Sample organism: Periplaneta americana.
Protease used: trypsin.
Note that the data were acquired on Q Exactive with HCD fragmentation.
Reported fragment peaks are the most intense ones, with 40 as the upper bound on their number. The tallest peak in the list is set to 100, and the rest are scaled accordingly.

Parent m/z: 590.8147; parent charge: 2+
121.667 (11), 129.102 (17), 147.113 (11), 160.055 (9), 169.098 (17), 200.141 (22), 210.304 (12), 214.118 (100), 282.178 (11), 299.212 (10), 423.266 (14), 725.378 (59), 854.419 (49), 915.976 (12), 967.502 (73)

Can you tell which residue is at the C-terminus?
Lysine, written K.

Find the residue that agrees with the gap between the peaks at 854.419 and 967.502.
For a gap of 113.083, the match is leucine or isoleucine (L/I), with residue mass 113.084.

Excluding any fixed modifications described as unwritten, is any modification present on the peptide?
Negative.

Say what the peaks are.
147.113 (y1 +K) | 423.266 (y3 +YL) | 725.378 (y6 +NST) | 854.419 (y7 +E) | 967.502 (y8 +L) | 214.118 (b2 +VN) | 129.102 (y1-H2O) | 299.212 (a3)

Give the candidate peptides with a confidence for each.
VNLENSTYLK
Chance of being right: 0.99

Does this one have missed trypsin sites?
No.

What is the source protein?
Paramyosin (A0A2P0XJ16), residues 223 to 232.

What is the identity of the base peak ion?
The ion b2 gives the peak at m/z 214.118; it corresponds to the first 2 residues (VN), charge 1+.